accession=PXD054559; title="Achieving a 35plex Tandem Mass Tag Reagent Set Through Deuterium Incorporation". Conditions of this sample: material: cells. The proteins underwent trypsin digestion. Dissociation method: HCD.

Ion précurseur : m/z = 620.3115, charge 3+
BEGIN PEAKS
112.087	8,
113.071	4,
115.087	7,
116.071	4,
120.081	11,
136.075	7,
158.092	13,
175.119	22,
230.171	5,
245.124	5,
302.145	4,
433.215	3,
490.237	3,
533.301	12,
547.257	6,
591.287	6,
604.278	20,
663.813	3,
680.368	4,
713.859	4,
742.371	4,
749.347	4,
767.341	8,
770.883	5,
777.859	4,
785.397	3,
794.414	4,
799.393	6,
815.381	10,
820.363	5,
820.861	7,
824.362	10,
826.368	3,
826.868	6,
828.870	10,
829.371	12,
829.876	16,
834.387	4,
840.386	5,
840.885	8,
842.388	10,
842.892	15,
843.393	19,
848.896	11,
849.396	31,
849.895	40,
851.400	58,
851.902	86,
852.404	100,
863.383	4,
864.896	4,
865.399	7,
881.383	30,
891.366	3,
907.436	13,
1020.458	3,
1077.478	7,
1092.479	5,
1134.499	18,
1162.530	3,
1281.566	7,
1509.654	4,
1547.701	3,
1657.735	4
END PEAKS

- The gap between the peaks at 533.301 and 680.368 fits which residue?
  Observed 147.067, residue mass 147.068, matched to phenylalanine (F).

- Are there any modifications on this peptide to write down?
  Yes, modified as follows: a TMTpro tag on the N-terminus and dimethylation on R7.

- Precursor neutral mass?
  Mass (neutral) 1857.913 Da, computed as (m/z − 1.00728) × 3.

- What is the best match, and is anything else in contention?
  [TMTpro]-GGNFGGR[Dimethyl]GGYGGGGGGSR - 85%; or none of these - 15%

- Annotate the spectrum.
    175.119 y1+
  433.215 y5+
  490.237 y6+
  547.257 y7+
  604.278 y8+
  767.341 y9+
  824.362 y10+
  881.383 y11+
  663.813 y15++
  749.347 y17++
  533.301 b3+
  680.368 b4+
  794.414 b6+
  713.859 b13++
  742.371 b14++
  770.883 b15++
  799.393 b16++
  158.092 y1-NH3+
  245.124 y2-NH3+
  302.145 y3-NH3+
  863.383 y11-H2O+
  1162.530 y14-NH3+
  834.387 b17-NH3++
  112.087 immonium R-NH3
  120.081 immonium F
  136.075 immonium Y

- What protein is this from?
  Heterogeneous nuclear ribonucleoprotein A3 (HNRNPA3, P51991), residues 240 to 257.

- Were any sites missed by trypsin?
  It has none.

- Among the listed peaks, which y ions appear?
  y1, y5, y6, y7, y8, y9, y10, y11, y15 and y17.

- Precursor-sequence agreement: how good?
  The m/z should be 620.3124 in theory, so the error is -1.5 ppm.